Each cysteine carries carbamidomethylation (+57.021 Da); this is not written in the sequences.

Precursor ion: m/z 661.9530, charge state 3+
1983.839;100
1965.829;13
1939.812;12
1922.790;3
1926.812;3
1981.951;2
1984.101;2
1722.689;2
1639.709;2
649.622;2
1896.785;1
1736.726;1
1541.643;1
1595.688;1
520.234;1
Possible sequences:
#1 GTADVTHDLQEMKEESR with a calcium ion in place of two protons (+37.947 Da) (unlocalised) [40%]
#2 none of these [60%]
Neutral mass: 1982.837 Da
Ion assignments: y4 (520.23), y13 (1639.71), y16 (1926.81), b15 (1722.69), y14-H2O (1736.73), precursor (1983.84)

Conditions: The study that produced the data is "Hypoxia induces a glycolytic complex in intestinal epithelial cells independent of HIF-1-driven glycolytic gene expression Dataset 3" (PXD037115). Sample species: Homo sapiens. The study asks how hypoxia promotes glycolysis beyond HIF-1-driven transcription of glycolytic enzymes. Rate-limiting glycolytic enzymes were immunoprecipitated from Caco-2 intestinal epithelial cells kept in normoxia or hypoxia (1% O2), and their interactomes were analysed by mass spectrometry. Sample conditions: strain: Caco-2; material: cells. The proteins were cleaved with trypsin. Data were collected on Q Exactive. The peak lists were processed by MaxQuant, which moves fragments of known charge to their 1+ m/z.